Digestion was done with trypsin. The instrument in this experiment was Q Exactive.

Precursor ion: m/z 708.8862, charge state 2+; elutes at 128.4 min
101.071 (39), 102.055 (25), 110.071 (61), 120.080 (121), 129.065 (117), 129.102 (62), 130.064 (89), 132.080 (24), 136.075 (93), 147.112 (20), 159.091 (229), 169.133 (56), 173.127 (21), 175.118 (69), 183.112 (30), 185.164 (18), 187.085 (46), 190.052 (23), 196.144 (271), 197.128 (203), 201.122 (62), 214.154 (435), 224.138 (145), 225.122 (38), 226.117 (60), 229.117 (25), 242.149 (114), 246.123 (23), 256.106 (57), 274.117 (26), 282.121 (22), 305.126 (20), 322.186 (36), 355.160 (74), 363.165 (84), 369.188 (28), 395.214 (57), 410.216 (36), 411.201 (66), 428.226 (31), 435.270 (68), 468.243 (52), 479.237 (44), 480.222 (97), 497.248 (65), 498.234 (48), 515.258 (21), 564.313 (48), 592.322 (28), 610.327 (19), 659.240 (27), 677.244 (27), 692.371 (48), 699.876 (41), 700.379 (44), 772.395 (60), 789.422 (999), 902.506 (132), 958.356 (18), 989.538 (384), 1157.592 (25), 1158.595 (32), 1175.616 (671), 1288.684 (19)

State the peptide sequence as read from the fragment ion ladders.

The precursor is at m/z 708.8862, its charge is 2+, and its neutral mass is 1415.758 Da.

Reading the y ions from the C-terminus, with water plus a proton (19.018) as the start:
y1 175.118: +156.100 = R
y2 322.186: +147.068 = F
y3 435.270: +113.084 = L/I
y4 564.313: +129.043 = E
y5 692.371: +128.058 = Q
y6 789.422: +97.051 = P
y7 902.506: +113.084 = L/I
y8 989.538: +87.032 = S
y9 1175.616: +186.078 = W
The whole peptide (MH+) lies 241.15 above the last y ion, matching a gap that may be L/I + Q (this step gives no order)

Beginning at a proton (1.007), read the b ions from the N-terminus:
b2 242.149: +241.142 = a gap that may be L/I + Q (this step gives no order)
b3 428.226: +186.077 = W
b4 515.258: +87.032 = S

These singly charged ions give only part of the sequence: [241.142]WSLPQELFR. Leu and Ile weigh the same, so both are written L.

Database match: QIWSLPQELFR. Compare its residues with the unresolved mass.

QI weighs 241.143, for the gap of 241.142.
Total: 1415.756 Da calculated, 1415.758 Da from the precursor.

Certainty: confident, 99%
Identified fragments: 789.422 -> y6 | 1175.616 -> y9 | 214.154 -> a2 | 989.538 -> y8 | 159.091 -> imm W | 224.138 -> b2-H2O | 902.506 -> y7 | 120.080 -> imm F | 242.149 -> b2 | 355.160 -> PQE internal | 175.118 -> y1 | 435.270 -> y3 | 411.201 -> b3-NH3 | 497.248 -> b4-H2O | 201.122 -> SL internal | 772.395 -> y6-NH3 | 226.117 -> PQ internal | 395.214 -> y6++ | 256.106 -> WS-H2O internal | 468.243 -> LPQE internal | 564.313 -> y4 | 498.234 -> b4-NH3 | 692.371 -> y5 | 700.379 -> parent-H2O++ isotope | 699.876 -> parent-H2O++ | 101.071 -> a1 | 225.122 -> b2-NH3 | 410.216 -> b3-H2O | 322.186 -> y2 | 1158.595 -> y9-NH3 | 428.226 -> b3 | 183.112 -> SL-H2O internal | 274.117 -> WS internal | 102.055 -> imm E | 246.123 -> WS-CO internal | 173.127 -> SL-CO internal | 515.258 -> b4 | 610.327 -> b5-H2O